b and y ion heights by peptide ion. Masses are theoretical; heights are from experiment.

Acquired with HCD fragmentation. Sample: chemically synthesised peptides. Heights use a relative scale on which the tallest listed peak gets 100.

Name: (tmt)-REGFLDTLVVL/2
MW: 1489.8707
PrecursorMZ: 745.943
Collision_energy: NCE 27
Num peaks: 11
231.17 11 y2
330.24 1 y3
474.26 26 b6²⁺
524.78 5 b7²⁺
544.37 1 y5
581.33 32 b8²⁺
630.86 100 b9²⁺
680.40 84 b10²⁺
947.51 2 b6
1161.65 3 b8
1260.71 6 b9

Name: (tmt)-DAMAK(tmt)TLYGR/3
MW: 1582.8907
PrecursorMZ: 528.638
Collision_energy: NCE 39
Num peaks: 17
175.12 95 y1
232.14 14 y2
345.20 70 b1
395.20 13 y3
416.23 29 b2
483.80 7 y6²⁺
488.29 59 b5²⁺
508.29 13 y4
538.81 94 b6²⁺
547.27 30 b3
584.84 16 y8²⁺
595.35 76 b7²⁺
609.34 19 y5
618.31 11 b4
620.36 100 y9²⁺
676.89 37 b8²⁺
705.40 50 b9²⁺

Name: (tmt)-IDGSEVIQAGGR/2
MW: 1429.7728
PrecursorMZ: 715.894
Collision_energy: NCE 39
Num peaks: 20
175.12 20 y1
232.14 2 y2
289.16 4 y3
343.25 27 b1
360.20 11 y4
458.28 73 b2
488.26 7 y5
515.30 4 b3
601.34 4 y6
602.33 9 b4
700.41 13 y7
731.38 47 b5
829.45 7 y8
830.45 49 b6
916.48 4 y9
943.53 24 b7
973.51 100 y10
1071.59 11 b8
1088.53 47 y11
1142.63 4 b9

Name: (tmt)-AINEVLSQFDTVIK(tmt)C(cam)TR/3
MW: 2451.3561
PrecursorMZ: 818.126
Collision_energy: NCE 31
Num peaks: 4
553.83 100 y7²⁺
657.38 20 b4
756.45 20 b5
1346.72 20 b10

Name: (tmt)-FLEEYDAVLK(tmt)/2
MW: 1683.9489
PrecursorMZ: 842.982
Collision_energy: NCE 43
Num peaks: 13
376.28 77 y1
377.24 100 b1
489.36 52 y2
490.32 40 b2
588.43 16 y3
619.37 59 b3
659.47 40 y4
748.41 48 b4
774.49 9 y5
911.47 11 b5
937.56 10 y6
1026.50 77 b6
1097.54 28 b7

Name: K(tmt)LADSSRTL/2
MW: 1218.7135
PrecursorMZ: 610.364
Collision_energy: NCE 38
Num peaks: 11
132.10 5 y1
233.15 17 y2
471.35 16 b2
494.29 41 b7²⁺
542.39 16 b3
544.82 8 b8²⁺
563.31 100 y5
657.41 96 b4
744.45 7 b5
749.38 5 y7
831.48 7 b6

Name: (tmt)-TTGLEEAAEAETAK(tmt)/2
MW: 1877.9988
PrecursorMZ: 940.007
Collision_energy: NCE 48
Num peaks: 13
331.22 78 b1
376.28 58 y1
432.27 45 b2
447.31 29 y2
489.29 100 b3
548.36 25 y3
602.37 64 b4
677.40 9 y4
731.41 79 b5
748.44 12 y5
860.46 71 b6
1002.53 13 b8
1131.57 12 b9